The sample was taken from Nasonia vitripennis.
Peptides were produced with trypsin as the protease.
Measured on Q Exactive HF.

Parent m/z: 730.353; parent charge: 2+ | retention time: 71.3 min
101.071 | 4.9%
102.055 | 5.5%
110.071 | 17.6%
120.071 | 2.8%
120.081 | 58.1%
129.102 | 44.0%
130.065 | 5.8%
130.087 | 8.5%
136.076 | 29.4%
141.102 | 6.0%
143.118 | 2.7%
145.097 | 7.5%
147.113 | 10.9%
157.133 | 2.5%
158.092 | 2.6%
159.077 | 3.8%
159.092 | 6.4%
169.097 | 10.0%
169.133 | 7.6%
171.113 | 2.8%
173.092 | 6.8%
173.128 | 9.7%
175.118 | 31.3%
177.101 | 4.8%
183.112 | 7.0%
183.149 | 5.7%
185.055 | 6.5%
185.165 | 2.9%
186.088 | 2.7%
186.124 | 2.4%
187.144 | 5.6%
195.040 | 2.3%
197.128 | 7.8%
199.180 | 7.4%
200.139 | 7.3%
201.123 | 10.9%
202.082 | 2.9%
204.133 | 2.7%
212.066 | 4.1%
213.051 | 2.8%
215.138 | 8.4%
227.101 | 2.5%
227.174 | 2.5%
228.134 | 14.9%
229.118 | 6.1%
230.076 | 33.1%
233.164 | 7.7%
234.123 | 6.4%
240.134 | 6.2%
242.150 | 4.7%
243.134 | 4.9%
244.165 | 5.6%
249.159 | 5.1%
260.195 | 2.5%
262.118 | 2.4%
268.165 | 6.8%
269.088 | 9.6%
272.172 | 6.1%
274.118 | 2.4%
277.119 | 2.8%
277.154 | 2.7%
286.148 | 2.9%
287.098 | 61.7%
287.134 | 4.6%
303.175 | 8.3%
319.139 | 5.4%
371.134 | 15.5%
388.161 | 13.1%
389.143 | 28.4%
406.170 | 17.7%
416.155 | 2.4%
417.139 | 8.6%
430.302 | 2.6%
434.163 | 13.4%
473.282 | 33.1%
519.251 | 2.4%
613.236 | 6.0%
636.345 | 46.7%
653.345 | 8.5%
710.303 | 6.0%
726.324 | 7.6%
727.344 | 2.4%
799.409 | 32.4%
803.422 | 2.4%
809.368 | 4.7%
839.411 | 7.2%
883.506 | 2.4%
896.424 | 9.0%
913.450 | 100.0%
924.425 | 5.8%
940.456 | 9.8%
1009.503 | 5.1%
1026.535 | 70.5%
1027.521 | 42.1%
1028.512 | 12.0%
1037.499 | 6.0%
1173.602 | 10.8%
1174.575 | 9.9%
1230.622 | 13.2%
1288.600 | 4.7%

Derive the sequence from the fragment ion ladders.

Precursor (2+) at m/z 730.353: neutral mass 1458.691 Da.

From a start of water plus a proton (19.018), the y ions read from the C-terminal end:
y1 175.118: +156.100 = R
y2 303.175: +128.057 = Q
y4 473.282: +170.107 = possibly A + V, or G + L/I (order not shown)
y5 636.345: +163.063 = Y
y6 799.409: +163.064 = Y
y7 913.450: +114.041 = N
y8 1026.535: +113.085 = L/I
y9 1173.602: +147.067 = F
y10 1230.622: +57.020 = G
Remainder from the last y ion to MH+: 229.08 = possibly D + N (order not shown)

We read the b series from the N-terminus, starting from a proton (1.007):
b2 230.076: +229.069 = possibly D + N (order not shown)
b3 287.098: +57.022 = G
b4 434.163: +147.065 = F

That gives <229.069>GFLNYY<170.107>QR; these steps do not settle the rest. Read L as L or I.

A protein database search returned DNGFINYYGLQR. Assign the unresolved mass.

229.069: DN, 229.070 by calculation
170.107: GL, 170.106 by calculation
Calculated mass 1458.689 Da; observed 1458.691 Da.

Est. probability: 99%
Fragment ions: imm Q (101.071), imm F (120.081), imm Y (136.076), GL-CO internal (143.118), y1-NH3 (158.092), GL internal (171.113), y1 (175.118), IN-CO internal (200.139), a2 (202.082), b2-H2O (212.066), b2-NH3 (213.051), IN internal (228.134), b2 (230.076), LQ internal (242.150), b3-H2O (269.088), y2-NH3 (286.148), b3 (287.098), y2 (303.175), NGF internal (319.139), a4 (406.170), b4-H2O (416.155), b4-NH3 (417.139), b4 (434.163), y4 (473.282), y5 (636.345), y6 (799.409), y7-NH3 (896.424), y7 (913.450), y8-NH3 (1009.503), y8 (1026.535), y9 (1173.602), y10 (1230.622)